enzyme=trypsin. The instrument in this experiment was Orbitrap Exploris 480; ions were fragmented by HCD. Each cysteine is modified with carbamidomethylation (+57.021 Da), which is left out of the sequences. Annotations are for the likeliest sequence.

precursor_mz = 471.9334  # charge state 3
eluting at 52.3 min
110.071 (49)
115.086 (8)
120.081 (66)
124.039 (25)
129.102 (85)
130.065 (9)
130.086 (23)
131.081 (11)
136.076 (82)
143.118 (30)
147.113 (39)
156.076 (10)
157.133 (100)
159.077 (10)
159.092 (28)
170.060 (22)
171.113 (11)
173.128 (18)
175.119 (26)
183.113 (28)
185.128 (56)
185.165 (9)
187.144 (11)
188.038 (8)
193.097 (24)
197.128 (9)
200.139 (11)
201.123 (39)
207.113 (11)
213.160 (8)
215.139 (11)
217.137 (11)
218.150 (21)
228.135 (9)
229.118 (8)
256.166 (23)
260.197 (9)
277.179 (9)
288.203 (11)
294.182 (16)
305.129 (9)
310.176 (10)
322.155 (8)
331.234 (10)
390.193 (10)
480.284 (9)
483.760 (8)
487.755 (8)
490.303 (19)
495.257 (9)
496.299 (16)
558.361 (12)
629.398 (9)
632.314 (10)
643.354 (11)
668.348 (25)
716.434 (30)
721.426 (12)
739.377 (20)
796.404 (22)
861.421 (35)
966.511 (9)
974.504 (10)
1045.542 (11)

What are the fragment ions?
157.133 = a2, 129.102 = y1-H2O, 136.076 = immonium Y, 185.128 = b2, 110.071 = immonium H, 147.113 = y1, 861.421 = y8, 130.086 = y1-NH3, 256.166 = b3, 1045.542 = y10, 310.176 = y2, 632.314 = y5, 974.504 = y9, 495.257 = y4, 487.755 = y9++

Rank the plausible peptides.
ALAIAIGTAHGQYK
Assignment confidence: very strong, 99%

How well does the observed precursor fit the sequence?
The calculated m/z comes out at 471.9331, for an error of +0.5 ppm.

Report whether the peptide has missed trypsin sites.
No missed sites.

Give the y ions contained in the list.
y1, y2, y4, y5, y8, y9 and y10.